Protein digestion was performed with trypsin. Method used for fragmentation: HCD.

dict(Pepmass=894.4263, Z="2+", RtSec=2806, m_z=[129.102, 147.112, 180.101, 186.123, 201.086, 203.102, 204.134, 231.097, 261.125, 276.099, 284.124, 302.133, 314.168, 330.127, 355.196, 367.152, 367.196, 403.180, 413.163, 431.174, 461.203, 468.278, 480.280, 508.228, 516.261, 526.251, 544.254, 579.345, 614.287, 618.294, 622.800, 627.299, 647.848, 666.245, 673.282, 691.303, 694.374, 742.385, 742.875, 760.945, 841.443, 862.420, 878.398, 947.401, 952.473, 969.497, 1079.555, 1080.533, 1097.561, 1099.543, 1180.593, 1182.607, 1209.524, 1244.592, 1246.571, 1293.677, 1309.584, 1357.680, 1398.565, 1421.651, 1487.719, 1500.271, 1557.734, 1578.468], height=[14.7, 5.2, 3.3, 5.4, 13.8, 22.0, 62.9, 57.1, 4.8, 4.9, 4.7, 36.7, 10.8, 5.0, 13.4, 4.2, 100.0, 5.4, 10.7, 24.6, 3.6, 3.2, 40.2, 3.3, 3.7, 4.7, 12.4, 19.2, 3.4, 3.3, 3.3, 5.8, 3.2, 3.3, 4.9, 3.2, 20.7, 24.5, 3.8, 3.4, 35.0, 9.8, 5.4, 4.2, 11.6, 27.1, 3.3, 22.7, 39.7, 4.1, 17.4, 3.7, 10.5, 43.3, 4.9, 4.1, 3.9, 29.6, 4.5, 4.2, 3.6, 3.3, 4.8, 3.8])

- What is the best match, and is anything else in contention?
  - TEAELM(+15.99)QQFDVIYGK - 99%

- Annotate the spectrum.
  147.112 (y1 +K), 204.134 (y2 +G), 367.196 (y3 +Y), 480.280 (y4 +I), 579.345 (y5 +V), 694.374 (y6 +D), 841.443 (y7 +F), 969.497 (y8 +Q), 1097.561 (y9 +Q), 1244.592 (y10 +M(+15.99)), 622.800 (y10^2+), 1357.680 (y11 +L), 1557.734 (y13 +AE), 231.097 (b2 +TE), 302.133 (b3 +A), 431.174 (b4 +E), 544.254 (b5 +L), 691.303 (b6 +M(+15.99)), 947.401 (b8 +QQ), 1421.651 (b12), 129.102 (y1-H2O), 186.123 (y2-H2O), 952.473 (y8-NH3), 1079.555 (y9-H2O), 1080.533 (y9-NH3), 1180.593 (y10-CH4SO), 614.287 (y10-NH3^2+), 1293.677 (y11-CH4SO), 284.124 (b3-H2O), 413.163 (b4-H2O), 526.251 (b5-H2O), 627.299 (b6-CH4SO), 673.282 (b6-H2O), 203.102 (a2), 403.180 (a4), 516.261 (a5), 201.086 (int. EA), 261.125 (int. LM(+15.99)), 276.099 (int. M(+15.99)Q), 314.168 (int. AEL), 330.127 (int. EAE), 461.203 (int. AELM(+15.99))